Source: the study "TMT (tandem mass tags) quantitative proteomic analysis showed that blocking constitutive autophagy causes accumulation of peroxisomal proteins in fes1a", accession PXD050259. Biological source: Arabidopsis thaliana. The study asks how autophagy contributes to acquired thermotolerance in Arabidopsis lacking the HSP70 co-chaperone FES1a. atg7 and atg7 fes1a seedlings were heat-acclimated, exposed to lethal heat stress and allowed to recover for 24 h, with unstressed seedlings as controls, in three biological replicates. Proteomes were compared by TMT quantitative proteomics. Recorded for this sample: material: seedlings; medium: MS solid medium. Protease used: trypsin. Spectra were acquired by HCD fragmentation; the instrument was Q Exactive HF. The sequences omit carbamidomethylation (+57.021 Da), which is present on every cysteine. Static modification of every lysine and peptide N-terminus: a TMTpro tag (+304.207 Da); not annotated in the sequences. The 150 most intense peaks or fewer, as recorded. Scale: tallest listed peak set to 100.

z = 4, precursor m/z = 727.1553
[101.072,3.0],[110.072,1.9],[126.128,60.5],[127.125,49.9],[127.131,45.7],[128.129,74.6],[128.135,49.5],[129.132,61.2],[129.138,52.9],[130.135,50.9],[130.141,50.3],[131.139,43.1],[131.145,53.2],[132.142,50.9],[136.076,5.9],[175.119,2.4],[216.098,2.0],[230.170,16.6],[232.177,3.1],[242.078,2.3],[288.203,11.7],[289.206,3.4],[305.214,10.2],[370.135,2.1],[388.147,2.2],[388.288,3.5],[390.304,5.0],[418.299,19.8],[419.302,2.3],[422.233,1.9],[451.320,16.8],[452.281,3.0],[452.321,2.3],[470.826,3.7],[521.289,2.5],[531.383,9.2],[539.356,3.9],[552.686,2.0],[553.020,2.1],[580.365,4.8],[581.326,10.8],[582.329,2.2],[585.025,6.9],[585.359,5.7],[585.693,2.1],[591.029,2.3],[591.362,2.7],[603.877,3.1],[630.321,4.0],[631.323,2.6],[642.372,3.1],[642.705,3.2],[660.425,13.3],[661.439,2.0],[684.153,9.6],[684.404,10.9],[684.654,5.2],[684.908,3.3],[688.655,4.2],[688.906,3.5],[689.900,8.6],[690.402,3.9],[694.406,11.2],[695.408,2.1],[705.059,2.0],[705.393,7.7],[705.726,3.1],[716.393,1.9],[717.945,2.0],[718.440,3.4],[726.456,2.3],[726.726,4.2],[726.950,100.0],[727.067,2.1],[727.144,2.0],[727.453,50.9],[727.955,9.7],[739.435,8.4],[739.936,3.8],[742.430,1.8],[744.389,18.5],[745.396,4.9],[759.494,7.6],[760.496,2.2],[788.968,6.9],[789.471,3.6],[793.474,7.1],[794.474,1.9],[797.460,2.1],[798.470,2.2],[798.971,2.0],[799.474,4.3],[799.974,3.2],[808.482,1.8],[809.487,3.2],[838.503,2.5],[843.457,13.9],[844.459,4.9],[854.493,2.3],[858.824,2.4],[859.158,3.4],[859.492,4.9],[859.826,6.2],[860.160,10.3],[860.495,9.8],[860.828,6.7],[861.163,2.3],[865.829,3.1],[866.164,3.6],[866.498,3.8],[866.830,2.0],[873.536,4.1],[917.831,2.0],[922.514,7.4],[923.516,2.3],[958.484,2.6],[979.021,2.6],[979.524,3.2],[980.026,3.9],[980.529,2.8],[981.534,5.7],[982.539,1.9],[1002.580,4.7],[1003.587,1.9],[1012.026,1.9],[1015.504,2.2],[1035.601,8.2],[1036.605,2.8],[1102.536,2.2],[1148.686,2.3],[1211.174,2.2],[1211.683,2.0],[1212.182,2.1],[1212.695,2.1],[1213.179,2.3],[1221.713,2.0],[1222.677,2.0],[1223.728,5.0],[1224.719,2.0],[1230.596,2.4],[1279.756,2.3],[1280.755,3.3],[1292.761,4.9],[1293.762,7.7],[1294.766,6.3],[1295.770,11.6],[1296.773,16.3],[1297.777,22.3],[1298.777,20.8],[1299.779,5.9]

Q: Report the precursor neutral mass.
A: 2904.592 Da, found by subtracting 1.00728 from the m/z and multiplying the difference by 4.

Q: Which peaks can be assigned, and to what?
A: 451.32 = y1 | 470.83 = y3^2+ | 539.36 = y4^2+ | 603.88 = y5^2+ | 689.90 = y7^2+ | 739.44 = y8^2+ | 788.97 = y9^2+ | 838.50 = y10^2+ | 452.28 = b1 | 581.33 = b2 | 744.39 = b3 | 843.46 = b4 | 958.48 = b5 | 1015.50 = b6 | 1102.54 = b7 | 1230.60 = b8 | 716.39 = a3 | 388.15 = internal N(deam)GSQ | 101.07 = immonium Q | 110.07 = immonium H | 136.08 = immonium Y | 305.21 = cleaved tag | 126.13 = reporter ion | 127.13 = reporter ion | 127.13 = reporter ion | 128.13 = reporter ion | 128.14 = reporter ion | 129.13 = reporter ion | 129.14 = reporter ion | 130.14 = reporter ion | 130.14 = reporter ion | 131.14 = reporter ion | 131.15 = reporter ion | 132.14 = reporter ion | 452.32 = y1 13C | 582.33 = b2 13C | 690.40 = y7^2+ 13C | 739.94 = y8^2+ 13C | 745.40 = b3 13C | 789.47 = y9^2+ 13C | 844.46 = b4 13C

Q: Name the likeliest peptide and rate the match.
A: FEYVN(deam)GSQVVVGDEHGKK, 99%

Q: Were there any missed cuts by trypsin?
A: Cleavage did not occur after K17; the total is 1.

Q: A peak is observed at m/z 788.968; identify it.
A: The peak at m/z 788.968 is the ion y9^2+, which here means the last 9 residues (VVGDEHGKK), charge 2+.

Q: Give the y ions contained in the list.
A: y1, y3, y4, y5, y7, y8, y9 and y10.